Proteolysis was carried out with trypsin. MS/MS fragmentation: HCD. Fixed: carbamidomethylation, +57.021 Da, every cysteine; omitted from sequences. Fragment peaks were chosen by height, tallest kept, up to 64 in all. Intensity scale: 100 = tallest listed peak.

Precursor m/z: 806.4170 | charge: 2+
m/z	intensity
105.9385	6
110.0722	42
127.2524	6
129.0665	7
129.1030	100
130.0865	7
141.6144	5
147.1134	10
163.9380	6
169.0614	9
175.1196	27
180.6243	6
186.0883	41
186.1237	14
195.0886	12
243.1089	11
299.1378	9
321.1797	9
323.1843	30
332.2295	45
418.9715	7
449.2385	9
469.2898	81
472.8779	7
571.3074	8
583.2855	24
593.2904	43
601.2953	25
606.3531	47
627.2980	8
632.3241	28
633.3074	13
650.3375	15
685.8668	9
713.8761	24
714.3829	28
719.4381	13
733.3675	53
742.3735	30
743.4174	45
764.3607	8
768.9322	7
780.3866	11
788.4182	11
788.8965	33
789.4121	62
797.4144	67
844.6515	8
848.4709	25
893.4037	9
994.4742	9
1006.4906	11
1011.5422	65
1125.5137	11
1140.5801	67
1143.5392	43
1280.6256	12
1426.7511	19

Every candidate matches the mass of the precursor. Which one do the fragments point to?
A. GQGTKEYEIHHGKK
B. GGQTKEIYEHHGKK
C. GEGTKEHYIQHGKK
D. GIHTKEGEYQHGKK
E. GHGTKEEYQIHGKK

A: GQGTKEYEIHHGKK. b and y ions matched: 19 for A, 13 for B, 6 for C, 6 for D and 7 for E.

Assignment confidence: firm
Peak labels:
m/z 110.07: imm. H
m/z 129.10: y1-H2O
m/z 130.09: y1-NH3
m/z 147.11: y1
m/z 169.06: b2-NH3
m/z 186.09: b2
m/z 186.12: internal GK
m/z 195.09: internal HG
m/z 243.11: b3
m/z 323.18: internal HGK
m/z 332.23: y3
m/z 469.29: y4
m/z 583.29: b6-H2O
m/z 601.30: b6
m/z 606.35: y5
m/z 713.88: y12^2
m/z 714.38: y12^2+i
m/z 719.44: y6
m/z 733.37: b13^2
m/z 764.36: b7
m/z 797.41: p-H2O^2
m/z 848.47: y7
m/z 893.40: b8
m/z 1006.49: b9
m/z 1011.54: y8
m/z 1140.58: y9
m/z 1143.54: b10
m/z 1280.63: b11
m/z 1426.75: y12